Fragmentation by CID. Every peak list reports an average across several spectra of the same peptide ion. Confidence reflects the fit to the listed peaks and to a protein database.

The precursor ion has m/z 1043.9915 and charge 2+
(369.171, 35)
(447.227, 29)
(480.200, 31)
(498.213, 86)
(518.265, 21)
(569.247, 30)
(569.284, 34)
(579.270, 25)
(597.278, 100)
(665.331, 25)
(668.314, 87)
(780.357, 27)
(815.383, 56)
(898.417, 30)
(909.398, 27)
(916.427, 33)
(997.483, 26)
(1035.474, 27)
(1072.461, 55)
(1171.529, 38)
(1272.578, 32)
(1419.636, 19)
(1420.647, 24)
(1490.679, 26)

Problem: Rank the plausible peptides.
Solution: N[Deamidated]GPVEVAFTVYEDFAHYK (0.99)

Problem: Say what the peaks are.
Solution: 447.23 is y3, 518.27 is y4, 665.33 is y5, 780.36 is y6, 909.40 is y7, 1072.46 is y8, 1171.53 is y9, 1272.58 is y10, 1419.64 is y11, 1490.68 is y12, 369.17 is b4, 498.21 is b5, 597.28 is b6, 668.31 is b7, 815.38 is b8, 916.43 is b9, 480.20 is b5-H2O, 579.27 is b6-H2O, 898.42 is b9-H2O, 997.48 is b10-H2O, 569.28 is a6, 1035.47 is p-NH3(2+), 1420.65 is y11 isotope

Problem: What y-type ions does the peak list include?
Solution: y3, y4, y5, y6, y7, y8, y9, y10, y11 and y12.

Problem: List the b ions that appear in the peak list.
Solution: b4, b5, b6, b7, b8 and b9.